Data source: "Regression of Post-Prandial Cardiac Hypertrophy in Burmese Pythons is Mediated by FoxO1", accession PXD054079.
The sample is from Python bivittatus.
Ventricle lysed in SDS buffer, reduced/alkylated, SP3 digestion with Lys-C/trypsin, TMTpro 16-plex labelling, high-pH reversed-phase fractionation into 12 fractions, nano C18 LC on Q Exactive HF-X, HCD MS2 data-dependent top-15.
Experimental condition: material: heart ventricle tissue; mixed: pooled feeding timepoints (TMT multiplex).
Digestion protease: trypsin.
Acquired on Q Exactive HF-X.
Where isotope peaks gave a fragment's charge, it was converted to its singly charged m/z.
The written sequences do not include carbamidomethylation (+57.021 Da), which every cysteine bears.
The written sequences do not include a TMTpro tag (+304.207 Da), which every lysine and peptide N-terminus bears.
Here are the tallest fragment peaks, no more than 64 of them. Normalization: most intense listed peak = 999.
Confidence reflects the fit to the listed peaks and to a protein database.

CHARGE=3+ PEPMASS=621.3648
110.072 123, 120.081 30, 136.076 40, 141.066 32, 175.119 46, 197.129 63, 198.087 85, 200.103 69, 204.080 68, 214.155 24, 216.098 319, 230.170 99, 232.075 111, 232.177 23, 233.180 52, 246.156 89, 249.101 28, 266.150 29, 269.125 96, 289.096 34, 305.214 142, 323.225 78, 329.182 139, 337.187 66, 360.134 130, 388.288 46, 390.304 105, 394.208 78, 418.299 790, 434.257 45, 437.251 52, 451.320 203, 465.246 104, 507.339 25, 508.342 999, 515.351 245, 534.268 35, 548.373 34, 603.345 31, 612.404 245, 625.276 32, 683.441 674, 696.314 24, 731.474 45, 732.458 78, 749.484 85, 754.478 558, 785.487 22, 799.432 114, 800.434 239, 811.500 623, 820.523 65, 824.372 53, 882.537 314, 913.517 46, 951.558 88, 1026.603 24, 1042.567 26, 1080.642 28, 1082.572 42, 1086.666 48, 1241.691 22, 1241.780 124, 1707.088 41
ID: LPPAAGACAQIGK
ID confidence: high, 99%
Next best: -
Modified residues: only the fixed ones; Molecular formula: C70[13C]14H142N18[15N]4O22S; Precursor mass error: -0.8 ppm; Matched intensity: 69%; Bond coverage: 11 of 12; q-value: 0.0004; Protein match: Zyxin (ZYX, A0A9F2QBF9); Position in protein: 59-71; Species: Python bivittatus; Neutral mass: 1861.073 Da; Order not shown by the fragments: Q10-I11
Peaks accounted for: 451.320 y1, 508.342 y2, 749.484 y4, 820.523 y5, 418.299 b1, 515.351 b2, 612.404 b3, 683.441 b4, 754.478 b5, 811.500 b6, 882.537 b7, 1042.567 b8, 731.474 y4-18, 732.458 y4-17, 390.304 a1, 200.103 int AQ, 204.080 int AC-28, 232.075 int AC, 266.150 int PPA, 289.096 int GAC, 337.187 int PPAA, 360.134 int CAQ, 394.208 int PPAAG, 465.246 int PPAAGA, 305.214 intact tag